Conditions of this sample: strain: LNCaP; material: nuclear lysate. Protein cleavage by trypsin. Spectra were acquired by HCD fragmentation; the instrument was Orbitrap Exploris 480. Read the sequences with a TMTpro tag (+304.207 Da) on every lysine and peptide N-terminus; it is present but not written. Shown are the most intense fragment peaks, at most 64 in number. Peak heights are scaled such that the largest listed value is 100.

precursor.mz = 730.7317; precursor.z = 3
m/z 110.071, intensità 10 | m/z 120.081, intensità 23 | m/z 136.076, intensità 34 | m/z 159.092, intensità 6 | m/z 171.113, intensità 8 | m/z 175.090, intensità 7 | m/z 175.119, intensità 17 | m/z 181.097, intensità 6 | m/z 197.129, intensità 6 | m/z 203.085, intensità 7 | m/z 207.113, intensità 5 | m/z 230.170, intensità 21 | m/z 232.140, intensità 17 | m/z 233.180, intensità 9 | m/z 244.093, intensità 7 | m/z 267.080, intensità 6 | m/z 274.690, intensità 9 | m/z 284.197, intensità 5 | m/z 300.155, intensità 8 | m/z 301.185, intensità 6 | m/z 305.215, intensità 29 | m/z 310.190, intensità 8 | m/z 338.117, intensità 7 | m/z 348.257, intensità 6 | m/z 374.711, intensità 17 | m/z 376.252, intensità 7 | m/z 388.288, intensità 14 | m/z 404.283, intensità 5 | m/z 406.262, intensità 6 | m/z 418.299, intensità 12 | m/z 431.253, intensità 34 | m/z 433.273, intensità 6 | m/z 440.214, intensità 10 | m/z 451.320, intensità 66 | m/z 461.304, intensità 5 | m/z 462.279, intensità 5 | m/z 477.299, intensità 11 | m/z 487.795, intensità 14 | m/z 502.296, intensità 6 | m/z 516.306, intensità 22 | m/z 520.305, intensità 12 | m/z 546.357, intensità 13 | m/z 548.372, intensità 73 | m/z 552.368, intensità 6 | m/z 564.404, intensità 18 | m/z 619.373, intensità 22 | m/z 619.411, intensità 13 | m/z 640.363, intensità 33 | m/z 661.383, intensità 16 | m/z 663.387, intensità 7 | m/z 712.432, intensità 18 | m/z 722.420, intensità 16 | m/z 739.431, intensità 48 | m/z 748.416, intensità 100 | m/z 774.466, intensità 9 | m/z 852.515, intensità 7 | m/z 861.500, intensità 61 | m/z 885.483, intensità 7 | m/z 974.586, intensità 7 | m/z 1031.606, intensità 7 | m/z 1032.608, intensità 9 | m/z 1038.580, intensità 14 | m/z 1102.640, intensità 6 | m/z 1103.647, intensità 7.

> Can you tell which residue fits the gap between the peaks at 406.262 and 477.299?
Between the peaks lies a gap of 71.037, matching alanine (A), for which the residue mass is 71.037.

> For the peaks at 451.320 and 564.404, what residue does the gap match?
The gap is 113.084, which matches leucine or isoleucine (L/I), residue mass 113.084.

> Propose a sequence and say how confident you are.
1) TAYVLADVMDDQLK [99%]

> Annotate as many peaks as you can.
[(136.076, "imm. Y"), (284.197, "internal-VLA"), (300.155, "internal-LAD"), (305.215, "intact tag"), (406.262, "b1"), (451.320, "y1"), (477.299, "b2"), (564.404, "y2"), (640.363, "b3"), (739.431, "b4"), (852.515, "b5"), (1038.580, "b7")]

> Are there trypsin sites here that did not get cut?
It has none.

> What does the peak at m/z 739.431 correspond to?
m/z 739.431 = b4; the first 4 residues (TAYV), charge 1+.

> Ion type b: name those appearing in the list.
b1, b2, b3, b4, b5 and b7.

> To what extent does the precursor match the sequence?
Expected m/z 730.7372; deviation -7.6 ppm.